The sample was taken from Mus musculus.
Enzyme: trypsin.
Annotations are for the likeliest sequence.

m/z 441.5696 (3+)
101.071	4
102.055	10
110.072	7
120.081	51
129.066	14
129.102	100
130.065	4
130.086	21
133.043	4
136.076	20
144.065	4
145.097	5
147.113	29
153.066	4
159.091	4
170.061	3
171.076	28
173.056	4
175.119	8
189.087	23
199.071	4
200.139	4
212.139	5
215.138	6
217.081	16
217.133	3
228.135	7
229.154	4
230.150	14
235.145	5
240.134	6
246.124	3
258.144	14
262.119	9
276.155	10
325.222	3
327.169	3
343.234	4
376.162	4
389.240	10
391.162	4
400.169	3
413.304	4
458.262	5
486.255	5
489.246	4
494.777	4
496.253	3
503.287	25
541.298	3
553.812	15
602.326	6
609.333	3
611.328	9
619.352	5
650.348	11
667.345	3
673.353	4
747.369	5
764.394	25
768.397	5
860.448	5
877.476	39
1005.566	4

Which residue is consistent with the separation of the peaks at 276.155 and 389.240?
Delta = 113.085; match: leucine or isoleucine (L/I) (residue mass 113.084).

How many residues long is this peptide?
11 residues.

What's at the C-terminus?
K, that is, lysine.

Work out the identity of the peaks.
- y1, 147.11
- y2, 276.16
- y3, 389.24
- y4, 503.29
- y5, 650.35
- y6, 764.39
- y7, 877.48
- y8, 1005.57
- y9++, 553.81
- y10++, 611.33
- b2, 217.08
- b6, 673.35
- y1-H2O, 129.10
- y1-NH3, 130.09
- y2-H2O, 258.14
- y4-NH3, 486.26
- y6-NH3, 747.37
- y7-NH3, 860.45
- y8-NH3++, 494.78
- y10-H2O++, 602.33
- b2-H2O, 199.07
- b5-H2O, 541.30
- a2, 189.09
- int. LN-CO, 200.14
- int. TK-H2O, 212.14
- int. LN, 228.14
- int. TK, 230.15
- int. NF, 262.12
- int. TKL-H2O, 325.22
- int. TKL, 343.23
- int. NFN, 376.16
- int. DTKL, 458.26
- int. LNFN, 489.25
- imm(E), 102.06
- imm(F), 120.08

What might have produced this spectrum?
TDTKLNFNLEK (prob. 0.99)

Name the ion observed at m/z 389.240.
Ion: y3. m/z: 389.240. Corresponds to the last 3 residues (LEK), charge 1+.

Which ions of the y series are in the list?
y1, y2, y3, y4, y5, y6, y7, y8, y9 and y10.

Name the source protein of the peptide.
Mitochondrial calcium uniporter regulator 1 (Mcur1, Q9CXD6), residues 250 to 260.